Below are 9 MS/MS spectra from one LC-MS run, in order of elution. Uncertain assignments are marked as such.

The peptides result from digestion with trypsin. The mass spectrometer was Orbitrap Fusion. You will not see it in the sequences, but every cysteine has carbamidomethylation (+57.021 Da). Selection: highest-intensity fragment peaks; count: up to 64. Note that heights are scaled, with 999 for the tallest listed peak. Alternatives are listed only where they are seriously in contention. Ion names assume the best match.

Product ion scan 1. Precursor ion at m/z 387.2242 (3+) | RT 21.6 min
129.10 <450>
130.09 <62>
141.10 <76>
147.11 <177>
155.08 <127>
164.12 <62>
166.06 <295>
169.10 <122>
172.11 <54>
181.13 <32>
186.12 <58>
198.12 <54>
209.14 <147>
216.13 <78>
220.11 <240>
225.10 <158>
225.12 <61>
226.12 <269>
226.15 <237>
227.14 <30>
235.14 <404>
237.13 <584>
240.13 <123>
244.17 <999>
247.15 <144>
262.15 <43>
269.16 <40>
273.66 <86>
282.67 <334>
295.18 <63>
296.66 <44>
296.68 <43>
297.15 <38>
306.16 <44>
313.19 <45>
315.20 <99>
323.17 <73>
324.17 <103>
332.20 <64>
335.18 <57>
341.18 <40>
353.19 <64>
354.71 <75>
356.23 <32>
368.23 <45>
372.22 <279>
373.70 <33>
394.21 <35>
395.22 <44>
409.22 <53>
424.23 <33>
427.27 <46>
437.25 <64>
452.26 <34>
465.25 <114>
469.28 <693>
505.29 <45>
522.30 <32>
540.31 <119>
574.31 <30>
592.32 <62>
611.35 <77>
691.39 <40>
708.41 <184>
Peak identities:
147.11  y1
244.17  y2
315.20  y3
372.22  y4
469.28  y5
235.14  y5(2+)
540.31  y6
611.35  y7
708.41  y8
354.71  y8(2+)
237.13  b2
324.17  b3
452.26  b4
691.39  b7
129.10  y1-H2O
130.09  y1-NH3
226.15  y2-H2O
227.14  y2-NH3
306.16  b3-H2O
209.14  a2
141.10  internal PA-CO
155.08  internal PG
169.10  internal PA
198.12  internal SK-H2O
216.13  internal SK
225.10  internal HS
226.12  internal APG
240.13  internal PAA
295.18  internal SKP-H2O
297.15  internal AAPG
313.19  internal SKP
323.17  internal PGAP
335.18  internal HSK-H2O
353.19  internal HSK
368.23  internal KPAA
394.21  internal PAAPG
465.25  internal PAAPGA
Best candidate: VHSKPAAPGAPK
Estimated confidence: 0.99
Error: -0.1 ppm
Intensity explained: 75%
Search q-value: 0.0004
Measured neutral mass: 1158.651 Da

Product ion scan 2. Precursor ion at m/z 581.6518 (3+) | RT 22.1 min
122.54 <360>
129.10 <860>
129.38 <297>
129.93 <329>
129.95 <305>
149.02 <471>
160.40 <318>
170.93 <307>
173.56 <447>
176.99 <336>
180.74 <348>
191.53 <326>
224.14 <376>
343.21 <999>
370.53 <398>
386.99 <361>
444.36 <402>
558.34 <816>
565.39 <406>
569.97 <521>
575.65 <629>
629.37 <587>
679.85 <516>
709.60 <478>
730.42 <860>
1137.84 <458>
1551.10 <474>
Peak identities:
343.21  y3
558.34  y5
629.37  y6
730.42  y7
679.85  y12(2+)
129.10  b2(2+)
575.65  prec-H2O(3+)
Best candidate: KKQEELEQTASKPAR
Estimated confidence: 0.90
Error: +0.8 ppm
Intensity explained: 41%
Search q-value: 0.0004
Measured neutral mass: 1741.934 Da

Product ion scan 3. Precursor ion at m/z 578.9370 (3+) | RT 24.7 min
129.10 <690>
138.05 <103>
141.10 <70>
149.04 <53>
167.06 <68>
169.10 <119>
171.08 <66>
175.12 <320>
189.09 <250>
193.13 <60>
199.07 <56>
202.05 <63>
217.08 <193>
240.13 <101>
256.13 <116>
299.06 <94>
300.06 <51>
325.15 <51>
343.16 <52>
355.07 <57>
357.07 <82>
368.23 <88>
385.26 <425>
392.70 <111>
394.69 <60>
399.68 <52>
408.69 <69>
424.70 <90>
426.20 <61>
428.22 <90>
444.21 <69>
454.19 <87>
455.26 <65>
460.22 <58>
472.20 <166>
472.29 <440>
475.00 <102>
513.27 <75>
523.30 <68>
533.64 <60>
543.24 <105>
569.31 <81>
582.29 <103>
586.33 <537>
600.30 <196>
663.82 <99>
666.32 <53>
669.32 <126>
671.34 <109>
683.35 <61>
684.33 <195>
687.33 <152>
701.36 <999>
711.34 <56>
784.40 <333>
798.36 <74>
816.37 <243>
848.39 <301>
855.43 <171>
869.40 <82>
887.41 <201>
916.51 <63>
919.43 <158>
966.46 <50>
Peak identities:
175.12  y1
385.26  y3
193.13  y3(2+)
472.29  y4
586.33  y5
701.36  y6
848.39  y7
424.70  y7(2+)
919.43  y8
460.22  y8(2+)
217.08  b2
513.27  b5
600.30  b6
687.33  b7
816.37  b8
408.69  b8(2+)
887.41  b9
444.21  b9(2+)
368.23  y3-NH3
455.26  y4-NH3
569.31  y5-NH3
683.35  y6-H2O
684.33  y6-NH3
784.40  y7-CH4SO
392.70  y7-CH4SO(2+)
855.43  y8-CH4SO
428.22  y8-CH4SO(2+)
199.07  b2-H2O
582.29  b6-H2O
669.32  b7-H2O
798.36  b8-H2O
399.68  b8-H2O(2+)
869.40  b9-H2O
189.09  a2
141.10  internal PA-CO
169.10  internal PA
256.13  internal PAS
343.16  internal PASS
472.20  internal PASSE
543.24  internal PASSEA
Best candidate: SEKPASSEAM[+15.9949]DNSPIR
Estimated confidence: 0.99
Error: +0.1 ppm
Intensity explained: 75%
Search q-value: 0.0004
Measured neutral mass: 1733.789 Da

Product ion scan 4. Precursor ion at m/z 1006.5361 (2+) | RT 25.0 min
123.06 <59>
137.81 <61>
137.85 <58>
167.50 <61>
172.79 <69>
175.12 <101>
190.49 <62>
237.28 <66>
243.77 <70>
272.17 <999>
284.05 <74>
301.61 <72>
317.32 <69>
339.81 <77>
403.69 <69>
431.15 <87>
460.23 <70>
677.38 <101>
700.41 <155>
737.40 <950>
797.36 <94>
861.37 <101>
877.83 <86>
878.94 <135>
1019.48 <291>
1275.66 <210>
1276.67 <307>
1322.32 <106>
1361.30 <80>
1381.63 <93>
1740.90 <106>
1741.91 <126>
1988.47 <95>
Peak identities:
175.12  y1
272.17  y2
737.40  y6
1275.66  b13
1740.90  b17
1276.67  b13 13C
1741.91  b17 13C
Best candidate: KKPPAPAGNGELDPPRDPR
Estimated confidence: 0.60
Other contenders: another sequence or form (0.40)
Measured neutral mass: 2011.058 Da

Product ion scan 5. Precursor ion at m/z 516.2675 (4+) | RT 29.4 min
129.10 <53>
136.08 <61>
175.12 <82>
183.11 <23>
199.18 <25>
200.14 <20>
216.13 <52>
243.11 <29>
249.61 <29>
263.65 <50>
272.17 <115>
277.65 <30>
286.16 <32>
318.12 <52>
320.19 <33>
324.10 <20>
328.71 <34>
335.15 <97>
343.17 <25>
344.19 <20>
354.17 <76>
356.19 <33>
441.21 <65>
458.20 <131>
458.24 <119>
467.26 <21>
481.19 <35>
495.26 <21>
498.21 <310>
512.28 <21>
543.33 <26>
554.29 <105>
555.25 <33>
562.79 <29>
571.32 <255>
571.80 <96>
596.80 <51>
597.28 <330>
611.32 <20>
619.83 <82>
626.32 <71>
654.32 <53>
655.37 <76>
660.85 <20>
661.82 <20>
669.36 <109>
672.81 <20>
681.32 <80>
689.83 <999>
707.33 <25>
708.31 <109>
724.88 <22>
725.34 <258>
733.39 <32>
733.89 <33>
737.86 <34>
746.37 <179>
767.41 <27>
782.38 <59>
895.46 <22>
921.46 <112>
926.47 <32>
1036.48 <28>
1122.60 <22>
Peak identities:
175.12  y1
335.15  y2
498.21  y3
249.61  y3(2+)
597.28  y4
725.34  y5
921.46  y7
1036.48  y8
596.80  y9(2+)
689.83  y11(2+)
746.37  y12(2+)
216.13  b2
344.19  b3
458.24  b4
571.32  b5
286.16  b5(2+)
619.83  b11(2+)
669.36  b12(2+)
733.39  b13(2+)
318.12  y2-NH3
481.19  y3-NH3
708.31  y5-NH3
681.32  y11-NH3(2+)
737.86  y12-NH3(2+)
554.29  b5-NH3
277.65  b5-NH3(2+)
562.79  b10-NH3(2+)
611.32  b11-NH3(2+)
660.85  b12-NH3(2+)
724.88  b13-NH3(2+)
543.33  a5
243.11  internal QN
324.10  internal YC
343.17  internal GER
356.19  internal QNL
458.20  internal GERD
136.08  imm(Y)
733.89  b13(2+) 13C
Best candidate: SKQNLIGERDPVQVYCR
Estimated confidence: 0.99
Error: -0.8 ppm
Intensity explained: 79%
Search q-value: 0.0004
Measured neutral mass: 2061.041 Da

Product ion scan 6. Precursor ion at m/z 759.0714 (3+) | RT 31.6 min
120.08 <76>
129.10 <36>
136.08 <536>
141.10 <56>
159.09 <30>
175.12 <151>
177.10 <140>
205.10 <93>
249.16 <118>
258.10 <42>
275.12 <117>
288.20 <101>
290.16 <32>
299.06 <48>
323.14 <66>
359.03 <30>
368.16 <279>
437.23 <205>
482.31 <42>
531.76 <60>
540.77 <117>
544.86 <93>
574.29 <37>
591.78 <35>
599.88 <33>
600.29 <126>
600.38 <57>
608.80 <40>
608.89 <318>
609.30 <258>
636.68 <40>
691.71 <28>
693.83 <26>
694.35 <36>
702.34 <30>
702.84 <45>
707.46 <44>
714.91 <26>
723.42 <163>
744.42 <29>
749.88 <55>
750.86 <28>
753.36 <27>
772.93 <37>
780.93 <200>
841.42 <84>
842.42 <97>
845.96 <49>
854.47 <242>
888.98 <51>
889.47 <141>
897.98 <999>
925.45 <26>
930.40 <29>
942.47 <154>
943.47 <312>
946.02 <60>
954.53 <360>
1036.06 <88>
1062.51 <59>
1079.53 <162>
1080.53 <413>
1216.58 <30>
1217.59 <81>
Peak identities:
175.12  y1
288.20  y2
482.31  y4
707.46  y6
544.86  y9(2+)
608.89  y10(2+)
723.42  y12(2+)
780.93  y13(2+)
854.47  y14(2+)
897.98  y15(2+)
954.53  y16(2+)
636.68  y16(3+)
1036.06  y17(2+)
205.10  b2
368.16  b3
600.38  y10-NH3(2+)
714.91  y12-NH3(2+)
845.96  y14-NH3(2+)
888.98  y15-H2O(2+)
889.47  y15-NH3(2+)
946.02  y16-NH3(2+)
177.10  a2
120.08  imm(F)
136.08  imm(Y)
Best candidate: GFYISFDNDQPKRPKPPLR
Estimated confidence: 0.99
Error: +0.6 ppm
Intensity explained: 57%
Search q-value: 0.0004
Measured neutral mass: 2274.192 Da

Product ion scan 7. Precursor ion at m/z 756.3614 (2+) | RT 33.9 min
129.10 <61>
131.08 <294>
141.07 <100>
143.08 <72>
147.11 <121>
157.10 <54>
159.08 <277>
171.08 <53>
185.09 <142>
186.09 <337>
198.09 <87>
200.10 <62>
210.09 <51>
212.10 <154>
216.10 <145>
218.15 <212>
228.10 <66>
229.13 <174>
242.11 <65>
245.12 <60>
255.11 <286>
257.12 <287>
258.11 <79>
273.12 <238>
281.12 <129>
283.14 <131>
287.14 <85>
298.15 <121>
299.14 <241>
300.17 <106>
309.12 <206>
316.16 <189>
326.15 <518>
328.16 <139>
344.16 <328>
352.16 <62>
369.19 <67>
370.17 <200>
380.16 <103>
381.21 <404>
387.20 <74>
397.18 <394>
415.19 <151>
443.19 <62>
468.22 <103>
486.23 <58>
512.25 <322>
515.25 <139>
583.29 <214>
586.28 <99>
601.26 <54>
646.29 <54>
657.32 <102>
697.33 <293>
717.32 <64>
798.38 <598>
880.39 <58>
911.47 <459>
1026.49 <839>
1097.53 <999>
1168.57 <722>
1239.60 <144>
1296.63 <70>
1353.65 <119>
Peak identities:
147.11  y1
218.15  y2
381.21  y3
512.25  y4
583.29  y5
697.33  y6
798.38  y7
911.47  y8
1026.49  y9
1097.53  y10
1168.57  y11
1239.60  y12
1296.63  y13
1353.65  y14
159.08  b2
216.10  b3
273.12  b4
344.16  b5
415.19  b6
486.23  b7
601.26  b8
129.10  y1-H2O
141.07  b2-H2O
198.09  b3-H2O
255.11  b4-H2O
326.15  b5-H2O
397.18  b6-H2O
468.22  b7-H2O
131.08  a2
245.12  a4
316.16  a5
387.20  a6
143.08  internal AA
186.09  internal NA
200.10  internal GAA
257.12  internal AGGA
258.11  internal AAD
287.14  internal TNA
Best candidate: SAGGAAADLTNAMYAK
Estimated confidence: 0.99
Error: -0.2 ppm
Intensity explained: 78%
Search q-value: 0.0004
Measured neutral mass: 1510.708 Da

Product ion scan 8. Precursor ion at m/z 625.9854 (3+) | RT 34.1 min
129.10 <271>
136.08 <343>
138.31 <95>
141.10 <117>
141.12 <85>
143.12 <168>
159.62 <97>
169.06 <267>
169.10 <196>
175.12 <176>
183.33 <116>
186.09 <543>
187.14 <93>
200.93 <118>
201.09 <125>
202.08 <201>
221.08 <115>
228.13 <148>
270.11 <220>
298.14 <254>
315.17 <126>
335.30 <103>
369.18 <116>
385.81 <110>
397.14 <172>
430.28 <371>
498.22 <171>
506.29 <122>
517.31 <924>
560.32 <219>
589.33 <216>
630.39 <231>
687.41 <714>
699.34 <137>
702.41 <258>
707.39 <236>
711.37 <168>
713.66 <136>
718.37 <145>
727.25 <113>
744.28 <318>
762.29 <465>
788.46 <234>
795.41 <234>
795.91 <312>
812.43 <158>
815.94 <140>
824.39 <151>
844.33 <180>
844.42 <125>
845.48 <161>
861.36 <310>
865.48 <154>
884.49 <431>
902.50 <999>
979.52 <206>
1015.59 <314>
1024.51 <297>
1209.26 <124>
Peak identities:
175.12  y1
430.28  y4
517.31  y5
630.39  y6
687.41  y7
788.46  y8
845.48  y9
902.50  y10
1015.59  y11
762.29  b7
861.36  b8
884.49  y10-H2O
744.28  b7-H2O
844.33  b8-NH3
202.08  internal NS
228.13  internal LGG
315.17  internal GISG
Best candidate: SDDKDNSVLGGTGISGVVR
Estimated confidence: 0.99
Error: +0.5 ppm
Intensity explained: 46%
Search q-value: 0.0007
Measured neutral mass: 1874.934 Da

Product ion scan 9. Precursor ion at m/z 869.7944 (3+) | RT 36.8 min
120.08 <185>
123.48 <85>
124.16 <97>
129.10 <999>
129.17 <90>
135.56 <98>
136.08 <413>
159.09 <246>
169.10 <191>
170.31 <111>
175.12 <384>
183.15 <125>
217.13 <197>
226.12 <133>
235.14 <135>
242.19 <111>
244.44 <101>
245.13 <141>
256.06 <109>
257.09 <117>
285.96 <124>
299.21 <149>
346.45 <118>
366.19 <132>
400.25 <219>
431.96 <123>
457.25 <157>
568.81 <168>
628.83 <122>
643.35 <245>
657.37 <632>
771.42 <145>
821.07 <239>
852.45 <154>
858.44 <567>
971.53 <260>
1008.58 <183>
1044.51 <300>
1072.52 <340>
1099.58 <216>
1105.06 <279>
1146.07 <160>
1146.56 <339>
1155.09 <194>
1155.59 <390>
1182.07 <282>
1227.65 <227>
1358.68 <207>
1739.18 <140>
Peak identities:
175.12  y1
657.37  y6
771.42  y7
858.44  y8
971.53  y9
1099.58  y10
1227.65  y11
1358.68  y12
1155.09  y21(2+)
299.21  b3
400.25  b4
568.81  b11(2+)
245.13  y2-NH3
1146.07  y21-H2O(2+)
1146.56  y21-NH3(2+)
1155.59  y21(2+) 13C
Best candidate: GLKTGEITAQHLMQQLSNPGLQSR
Estimated confidence: 0.90
Error: +0.6 ppm
Intensity explained: 40%
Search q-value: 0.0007
Measured neutral mass: 2606.361 Da